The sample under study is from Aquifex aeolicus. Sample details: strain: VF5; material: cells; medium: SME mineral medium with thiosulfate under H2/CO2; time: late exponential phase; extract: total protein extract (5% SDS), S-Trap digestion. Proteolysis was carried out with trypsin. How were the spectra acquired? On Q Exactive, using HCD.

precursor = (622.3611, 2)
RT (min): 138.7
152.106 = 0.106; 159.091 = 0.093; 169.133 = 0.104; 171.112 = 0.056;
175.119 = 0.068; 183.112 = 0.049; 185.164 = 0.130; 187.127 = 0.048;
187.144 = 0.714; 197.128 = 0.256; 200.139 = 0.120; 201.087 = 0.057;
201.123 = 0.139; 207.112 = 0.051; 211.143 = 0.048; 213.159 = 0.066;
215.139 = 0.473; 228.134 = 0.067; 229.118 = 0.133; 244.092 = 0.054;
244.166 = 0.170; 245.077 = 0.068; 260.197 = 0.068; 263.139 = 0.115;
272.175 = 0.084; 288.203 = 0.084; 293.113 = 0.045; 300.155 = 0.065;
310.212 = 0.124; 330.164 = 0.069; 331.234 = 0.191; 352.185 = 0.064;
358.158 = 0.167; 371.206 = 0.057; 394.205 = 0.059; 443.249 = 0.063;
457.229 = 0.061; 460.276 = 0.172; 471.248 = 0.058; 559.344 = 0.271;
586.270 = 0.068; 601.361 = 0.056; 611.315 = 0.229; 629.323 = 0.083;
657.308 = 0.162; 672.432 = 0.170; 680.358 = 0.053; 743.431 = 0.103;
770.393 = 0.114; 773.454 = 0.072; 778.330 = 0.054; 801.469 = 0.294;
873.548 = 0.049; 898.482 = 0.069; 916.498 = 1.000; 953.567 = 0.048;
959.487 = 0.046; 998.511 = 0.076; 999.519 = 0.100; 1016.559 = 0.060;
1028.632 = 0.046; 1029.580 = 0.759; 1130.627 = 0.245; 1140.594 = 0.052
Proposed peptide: LTIDEIVEAIK (prob. 99%)
Mods: none
Precursor mass error: +0.4 ppm
Share of listed intensity explained: 66%
Bonds covered: 9 of 10
Precursor neutral mass: 1242.708 Da
Order taken from the database: I10-K11
Identified fragments: 260.20 y2, 331.23 y3, 460.28 y4, 559.34 y5, 672.43 y6, 801.47 y7, 916.50 y8, 1029.58 y9, 1130.63 y10, 215.14 b2, 443.25 b4, 898.48 y8-H2O, 197.13 b2-H2O, 310.21 b3-H2O, 187.14 a2, 185.16 IV-CO internal, 201.09 EA internal, 201.12 ID-CO internal, 213.16 IV internal, 229.12 ID internal, 245.08 DE internal, 300.16 VEA internal, 330.16 TID internal, 358.16 IDE internal, 457.23 DEIV internal, 471.25 IDEI internal